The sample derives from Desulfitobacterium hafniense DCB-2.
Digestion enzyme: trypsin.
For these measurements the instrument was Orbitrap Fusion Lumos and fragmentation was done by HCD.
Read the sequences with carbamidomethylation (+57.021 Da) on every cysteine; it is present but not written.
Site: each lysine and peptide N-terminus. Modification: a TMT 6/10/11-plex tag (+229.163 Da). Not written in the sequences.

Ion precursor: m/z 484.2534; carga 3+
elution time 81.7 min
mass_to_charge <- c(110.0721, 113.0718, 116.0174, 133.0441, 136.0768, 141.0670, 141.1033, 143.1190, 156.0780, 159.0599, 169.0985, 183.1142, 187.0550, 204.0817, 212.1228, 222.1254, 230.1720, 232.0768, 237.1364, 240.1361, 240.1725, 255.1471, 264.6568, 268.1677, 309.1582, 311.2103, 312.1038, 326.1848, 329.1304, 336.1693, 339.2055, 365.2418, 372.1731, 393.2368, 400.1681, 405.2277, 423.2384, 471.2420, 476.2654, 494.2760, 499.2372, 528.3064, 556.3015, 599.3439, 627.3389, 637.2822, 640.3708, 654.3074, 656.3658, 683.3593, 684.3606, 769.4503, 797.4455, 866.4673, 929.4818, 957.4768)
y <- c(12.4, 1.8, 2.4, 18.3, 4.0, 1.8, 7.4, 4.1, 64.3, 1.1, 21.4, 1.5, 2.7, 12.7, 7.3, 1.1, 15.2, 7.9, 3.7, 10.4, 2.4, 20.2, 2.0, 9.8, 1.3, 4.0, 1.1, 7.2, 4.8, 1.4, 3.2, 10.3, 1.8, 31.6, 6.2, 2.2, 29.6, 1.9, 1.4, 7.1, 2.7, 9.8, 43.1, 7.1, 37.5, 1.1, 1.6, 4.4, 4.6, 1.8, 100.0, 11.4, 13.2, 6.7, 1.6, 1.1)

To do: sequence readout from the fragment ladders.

With m/z 484.2534 and charge 3+, the precursor has a neutral mass of 1449.738 Da.

Reading the y ions from the C-terminus, with water plus a proton (19.018) as the start:
y1 156.0780: +137.0602 = H
y2 255.1471: +99.0691 = V
y3 326.1848: +71.0377 = A
y4 423.2384: +97.0536 = P
y5 494.2760: +71.0376 = A
y6 654.3074: +160.0314 = C(+57.02)
Remaining mass between the last y ion and MH+: 796.44 = a stretch of undetermined residues

Start at 1.007 (a proton) and follow the b series from the N-terminus:
b1 393.2368: +392.2295 = Y with the terminal +229.16
b2 556.3015: +163.0647 = Y
b3 627.3389: +71.0374 = A
b4 684.3606: +57.0217 = G
b5 797.4455: +113.0849 = L/I
b6 957.4768: +160.0313 = C(+57.02)

YYAGLCAPAVH, calculated mass 1449.728 Da, is the peptide that was matched. The masses do not tell L from I, so that choice is not read from the ladders.

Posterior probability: 99%
Annotated peaks: 156.0780: y1, 255.1471: y2, 326.1848: y3, 423.2384: y4, 212.1228: y4 2+, 494.2760: y5, 654.3074: y6, 393.2368: b1, 556.3015: b2, 627.3389: b3, 684.3606: b4, 797.4455: b5, 957.4768: b6, 237.1364: y2-H2O, 405.2277: y4-H2O, 365.2418: a1, 528.3064: a2, 599.3439: a3, 656.3658: a4, 769.4503: a5, 929.4818: a6, 141.1033: internal AP-CO, 169.0985: internal AP, 204.0817: internal CA-CO, 232.0768: internal CA, 240.1361: internal APA, 268.1677: internal PAV, 329.1304: internal CAP, 339.2055: internal APAV, 400.1681: internal CAPA, 110.0721: immonium H, 133.0441: immonium C(cam), 136.0768: immonium Y, 230.1720: intact tag